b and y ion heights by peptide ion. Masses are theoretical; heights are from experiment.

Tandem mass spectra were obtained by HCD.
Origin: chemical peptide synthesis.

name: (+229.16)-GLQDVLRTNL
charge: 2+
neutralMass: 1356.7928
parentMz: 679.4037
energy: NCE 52
ions:
  132.102: 20  # y1
  246.145: 30  # y2
  287.192: 509  # b1
  400.276: 370  # b2
  503.294: 50  # y4
  528.334: 190  # b3
  616.378: 10  # y5
  643.361: 999  # b4
  715.446: 70  # y6
  742.430: 90  # b5
  855.514: 30  # b6

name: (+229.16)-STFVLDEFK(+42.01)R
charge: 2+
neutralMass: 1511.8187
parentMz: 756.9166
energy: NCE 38
ions:
  175.119: 999  # y1
  317.202: 460  # b1
  345.224: 100  # y2
  418.250: 290  # b2
  492.293: 280  # y3
  565.318: 370  # b3
  621.336: 629  # y4
  664.387: 260  # b4
  777.471: 90  # b5
  849.446: 60  # y6
  892.498: 200  # b6
  948.515: 20  # y7
  1021.540: 60  # b7
  1095.583: 20  # y8
  1168.609: 20  # b8

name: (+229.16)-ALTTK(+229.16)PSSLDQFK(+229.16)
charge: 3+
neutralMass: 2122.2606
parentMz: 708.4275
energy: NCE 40
ions:
  301.207: 999  # b1
  376.276: 639  # y1
  414.291: 559  # b2
  487.326: 400  # b5++
  515.339: 370  # b3
  523.344: 370  # y2
  535.852: 10  # b6++
  575.819: 10  # y8++
  579.368: 80  # b7++
  616.387: 210  # b4
  622.884: 110  # b8++
  651.403: 539  # y3
  679.426: 50  # b9++
  736.940: 380  # b10++
  754.448: 50  # y9++
  766.430: 200  # y4
  800.969: 80  # b11++
  804.972: 40  # y10++
  855.496: 50  # y11++
  874.503: 30  # b12++
  879.514: 70  # y5
  912.038: 40  # y12++
  966.546: 80  # y6
  973.645: 70  # b5
  1053.578: 60  # y7
  1150.631: 430  # y8
  1244.761: 20  # b8
  1472.872: 30  # b10

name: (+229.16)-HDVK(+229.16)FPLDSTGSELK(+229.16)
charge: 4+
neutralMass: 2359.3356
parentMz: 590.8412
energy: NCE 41
ions:
  184.118: 10  # b1++
  241.632: 60  # b2++
  245.184: 20  # y2++
  291.166: 50  # b3++
  313.532: 280  # b4+++
  353.221: 100  # y4++
  362.555: 110  # b5+++
  367.229: 110  # b1
  376.276: 999  # y1
  394.906: 30  # b6+++
  432.601: 10  # b7+++
  469.795: 669  # b4++
  470.943: 50  # b8+++
  482.256: 290  # b2
  489.360: 689  # y2
  543.329: 769  # b5++
  581.324: 70  # b3
  591.855: 60  # b6++
  618.402: 170  # y3
  648.397: 130  # b7++
  705.434: 140  # y4
  705.911: 460  # b8++
  749.427: 60  # b9++
  762.456: 150  # y5
  799.951: 20  # b10++
  828.461: 40  # b11++
  871.978: 10  # b12++
  938.582: 20  # b4
  1085.651: 10  # b5

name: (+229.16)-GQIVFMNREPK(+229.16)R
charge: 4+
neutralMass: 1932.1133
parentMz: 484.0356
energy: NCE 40
ions:
  175.119: 460  # y1
  287.192: 120  # b1
  315.218: 350  # y3++
  343.544: 10  # y6+++
  379.740: 40  # y4++
  415.250: 999  # b2
  436.247: 30  # y8+++
  457.790: 10  # y5++
  469.269: 30  # y9+++
  506.964: 20  # y10+++
  514.812: 30  # y6++
  528.334: 549  # b3
  580.332: 100  # y7++
  587.008: 130  # b11+++
  588.331: 110  # b8++
  627.403: 170  # b4
  629.430: 60  # y3
  652.853: 40  # b9++
  653.866: 190  # y8++
  701.379: 20  # b10++
  703.400: 90  # y9++
  758.472: 20  # y4
  759.942: 40  # y10++
  774.471: 60  # b5

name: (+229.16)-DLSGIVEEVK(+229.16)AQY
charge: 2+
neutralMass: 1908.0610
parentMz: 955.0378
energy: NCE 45
ions:
  310.140: 10  # y2
  345.197: 999  # b1
  458.281: 220  # b2
  545.313: 220  # b3
  602.335: 470  # b4
  715.419: 300  # b5
  738.435: 60  # y4
  764.953: 30  # b10++
  800.472: 10  # b11++
  814.487: 150  # b6
  837.503: 30  # y5
  943.530: 120  # b7
  966.546: 10  # y6
  1072.572: 120  # b8
  1095.588: 10  # y7
  1171.641: 30  # b9
  1194.657: 10  # y8

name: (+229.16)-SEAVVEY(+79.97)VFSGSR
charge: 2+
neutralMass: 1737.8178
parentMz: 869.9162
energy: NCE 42
ions:
  175.119: 999  # y1
  262.151: 180  # y2
  317.202: 410  # b1
  319.172: 250  # y3
  406.204: 220  # y4
  446.245: 799  # b2
  517.282: 909  # b3
  553.273: 220  # y5
  616.350: 919  # b4
  652.341: 130  # y6
  715.419: 470  # b5
  844.461: 629  # b6
  895.371: 180  # y7
  1087.491: 240  # b7
  1123.482: 160  # y9
  1293.588: 100  # y11

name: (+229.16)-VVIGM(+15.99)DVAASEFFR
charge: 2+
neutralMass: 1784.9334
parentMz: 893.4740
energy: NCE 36
ions:
  175.119: 250  # y1
  322.187: 40  # y2
  329.239: 999  # b1
  428.307: 899  # b2
  469.256: 190  # y3
  541.391: 360  # b3
  598.298: 50  # y4
  598.413: 130  # b4
  685.330: 40  # y5
  745.448: 20  # b5
  756.367: 50  # y6
  827.405: 80  # y7
  860.475: 80  # b6
  926.473: 350  # y8
  959.543: 20  # b7
  1030.580: 20  # b8
  1041.500: 80  # y9
  1101.618: 10  # b9
  1245.557: 20  # y11
  1358.641: 10  # y12
  1457.709: 10  # y13

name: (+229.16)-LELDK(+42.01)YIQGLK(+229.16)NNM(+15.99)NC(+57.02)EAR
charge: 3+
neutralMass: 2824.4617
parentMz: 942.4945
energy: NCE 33
ions:
  175.119: 519  # y1
  246.156: 989  # y2
  343.254: 669  # b1
  375.199: 90  # y3
  435.760: 170  # b5++
  472.297: 599  # b2
  517.292: 70  # b6++
  535.229: 100  # y4
  573.834: 50  # b7++
  585.381: 230  # b3
  649.272: 120  # y5
  666.374: 60  # b9++
  691.329: 70  # y9++
  700.408: 999  # b4
  747.871: 50  # y10++
  776.382: 80  # y11++
  796.308: 50  # y6
  840.411: 60  # y12++
  870.513: 470  # b5
  901.545: 320  # b11++
  910.351: 30  # y7
  958.567: 110  # b12++
  1015.588: 140  # b13++
  1024.393: 60  # y8
  1033.577: 390  # b6
  1063.538: 120  # y15++
  1146.661: 200  # b7
  1274.719: 100  # b8
  1326.182: 60  # b18++
  1331.741: 60  # b9

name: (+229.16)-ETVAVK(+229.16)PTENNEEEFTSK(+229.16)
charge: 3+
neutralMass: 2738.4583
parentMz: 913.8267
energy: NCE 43
ions:
  359.213: 659  # b1
  376.276: 390  # y1
  460.260: 679  # b2
  463.308: 460  # y2
  543.850: 330  # b6++
  559.329: 639  # b3
  564.355: 310  # y3
  630.366: 999  # b4
  642.900: 30  # b8++
  707.421: 50  # b9++
  711.424: 230  # y4
  729.434: 380  # b5
  764.443: 60  # b10++
  821.464: 40  # b11++
  840.466: 110  # y5
  885.986: 30  # b12++
  950.507: 40  # b13++
  969.509: 80  # y6
  1006.023: 20  # y13++
  1015.028: 30  # b14++
  1086.692: 70  # b6
  1098.552: 40  # y7
  1212.595: 30  # y8
  1326.637: 30  # y9
  1653.781: 40  # y12

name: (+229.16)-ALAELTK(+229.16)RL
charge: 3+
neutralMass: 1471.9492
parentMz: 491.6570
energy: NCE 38
ions:
  132.102: 24  # y1
  288.203: 49  # y2
  301.207: 353  # b1
  323.234: 37  # y3++
  373.758: 317  # y4++
  414.291: 414  # b2
  430.300: 500  # y5++
  485.328: 646  # b3
  494.821: 37  # y6++
  530.340: 146  # y7++
  586.882: 171  # y8++
  593.384: 219  # b7++
  614.371: 999  # b4
  645.461: 12  # y3
  727.455: 122  # b5
  746.509: 24  # y4
  828.503: 37  # b6
  859.593: 12  # y5
  988.635: 24  # y6
  1059.672: 37  # y7